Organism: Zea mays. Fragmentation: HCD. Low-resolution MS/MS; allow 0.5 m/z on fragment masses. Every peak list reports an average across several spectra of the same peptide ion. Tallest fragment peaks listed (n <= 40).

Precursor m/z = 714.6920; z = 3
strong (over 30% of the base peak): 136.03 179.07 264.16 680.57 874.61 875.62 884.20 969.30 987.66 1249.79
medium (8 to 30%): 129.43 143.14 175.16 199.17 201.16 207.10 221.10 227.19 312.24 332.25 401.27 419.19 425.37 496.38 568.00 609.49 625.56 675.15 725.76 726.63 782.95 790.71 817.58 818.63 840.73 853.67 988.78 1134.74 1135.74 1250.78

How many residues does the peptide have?
A total of 19 residues.

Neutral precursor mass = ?
2141.054 Da, where the mass equals 3 times (m/z − 1.00728).

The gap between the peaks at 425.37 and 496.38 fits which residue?
A difference of 71.01 is observed; it matches alanine (A), residue mass 71.04.

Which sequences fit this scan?
YGLEDDTVDFIGHALALHR [0.99]

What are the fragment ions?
{"175.16": "y1", "312.24": "y2", "425.37": "y3", "496.38": "y4", "609.49": "y5", "680.57": "y6", "817.58": "y7", "874.61": "y8", "987.66": "y9", "1134.74": "y10", "568.00": "y10++", "1249.79": "y11", "625.56": "y11++", "675.15": "y12++", "725.76": "y13++", "782.95": "y14++", "840.73": "y15++", "221.10": "b2", "136.03": "immonium Y", "818.63": "y7 13C", "875.62": "y8 13C", "988.78": "y9 13C", "1135.74": "y10 13C", "1250.78": "y11 13C"}

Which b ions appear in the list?
b2.

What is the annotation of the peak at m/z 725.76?
mz=725.76; ion=y13++; description=the last 13 residues (TVDFIGHALALHR), charge 2+